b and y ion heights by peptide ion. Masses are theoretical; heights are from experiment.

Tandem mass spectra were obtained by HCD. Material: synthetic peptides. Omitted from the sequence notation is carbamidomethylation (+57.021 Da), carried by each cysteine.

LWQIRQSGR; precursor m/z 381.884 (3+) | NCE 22
300.171 10 b2+
302.170 4 y5++
319.172 1 y3+
358.712 11 y6++
422.741 97 y7++
428.229 2 b3+
447.231 1 y4+
515.781 100 y8++

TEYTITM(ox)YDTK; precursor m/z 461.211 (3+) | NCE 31
147.113 43 y1+
231.098 100 b2+
248.160 12 y2+
363.187 8 y3+
394.161 31 b3+
495.209 42 b4+
526.251 17 y4+
608.293 7 b5+
673.286 17 y5+
774.334 15 y6+

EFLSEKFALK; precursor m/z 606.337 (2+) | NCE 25
147.113 41 y1+
260.197 16 y2+
277.118 75 b2+
331.234 9 y3+
368.224 1 y6++
390.202 13 b3+
411.740 13 y7++
468.282 70 y8++
476.742 1 b8++
477.234 4 b4+
478.302 16 y4+
541.816 51 y9++
734.372 2 b6+
735.440 22 y6+
822.472 100 y7+
881.440 4 b7+
935.556 66 y8+
952.477 13 b8+
1065.562 20 b9+
1082.625 1 y9+